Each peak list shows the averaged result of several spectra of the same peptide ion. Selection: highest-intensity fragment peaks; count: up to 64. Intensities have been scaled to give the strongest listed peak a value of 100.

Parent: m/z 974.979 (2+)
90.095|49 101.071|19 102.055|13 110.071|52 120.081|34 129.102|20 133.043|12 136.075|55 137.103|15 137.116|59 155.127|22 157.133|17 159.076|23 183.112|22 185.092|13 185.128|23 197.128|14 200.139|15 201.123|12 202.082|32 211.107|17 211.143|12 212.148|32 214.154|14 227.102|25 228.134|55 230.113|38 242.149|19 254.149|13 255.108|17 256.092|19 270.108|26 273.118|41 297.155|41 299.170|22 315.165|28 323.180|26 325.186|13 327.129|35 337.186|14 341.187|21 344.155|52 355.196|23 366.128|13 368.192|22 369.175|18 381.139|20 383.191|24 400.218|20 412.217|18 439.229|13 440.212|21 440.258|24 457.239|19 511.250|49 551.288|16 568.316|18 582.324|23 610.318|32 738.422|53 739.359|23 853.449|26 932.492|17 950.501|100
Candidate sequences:
1) LNSAAISDYAPN[Deamidated]GLQVEGK[Deamidated] - 0.50
2) LNSAAISDYAPNGLQ[Deamidated]VEGK[Deamidated] - 0.10
Fragment annotation (first sequence):
Q immonium 101.071
E immonium 102.055
Y immonium 136.075
a2 200.139
b2-NH3 211.107
b2 228.134
b3-H2O 297.155
b3 315.165
b4-H2O 368.192
b4-NH3 369.175
b5-H2O 439.229
b5-NH3 440.212
b5 457.239

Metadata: Sampled organism(s): Escherichia coli. The spectra were recorded with HCD fragmentation.